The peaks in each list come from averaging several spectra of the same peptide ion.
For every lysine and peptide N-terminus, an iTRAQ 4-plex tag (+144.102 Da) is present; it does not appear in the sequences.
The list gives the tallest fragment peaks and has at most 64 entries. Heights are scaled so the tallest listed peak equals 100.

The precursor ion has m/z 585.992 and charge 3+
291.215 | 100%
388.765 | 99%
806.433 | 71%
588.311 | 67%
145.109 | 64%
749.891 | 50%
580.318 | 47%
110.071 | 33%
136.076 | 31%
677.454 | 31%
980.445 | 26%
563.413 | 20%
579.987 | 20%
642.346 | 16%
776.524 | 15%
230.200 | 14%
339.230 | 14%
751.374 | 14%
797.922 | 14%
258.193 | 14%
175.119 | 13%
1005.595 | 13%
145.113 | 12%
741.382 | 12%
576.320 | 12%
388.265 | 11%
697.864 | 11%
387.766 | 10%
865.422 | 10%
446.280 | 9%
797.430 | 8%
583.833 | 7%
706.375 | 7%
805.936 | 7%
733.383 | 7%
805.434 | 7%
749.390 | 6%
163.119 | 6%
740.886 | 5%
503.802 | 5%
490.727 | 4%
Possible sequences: {"LSQDYNDVNKK": "very strong"}
PTMs: only the fixed ones | Chemical formula: C68[13C]9H126N19[15N]3O24 | Theoretical neutral mass: 1754.9528 Da | Share of listed intensity explained: 77% | Stretches of unproven order: none
Ion assignments: imm Y 136.076, whole tag 145.109, a1+ 230.200, b1+ 258.193, y1+ 291.215, y3++ 339.230, y4++ 388.765, y5++ 446.280, y2+ 563.413, y7-NH3++ 576.320, precursor-H2O+++ 579.987, precursor-NH3+++ 580.318, b4+ 588.311, y8++ 642.346, y3+ 677.454, y9-NH3++ 697.864, y9++ 706.375, b10++ 733.383, y10-H2O++ 740.886, y10-NH3++ 741.382, y10++ 749.891, b5+ 751.374, y4+ 776.524, b6+ 865.422, b7+ 980.445, y6+ 1005.595

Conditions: The sample was obtained from Plasmodium falciparum. Fragmentation was carried out by HCD.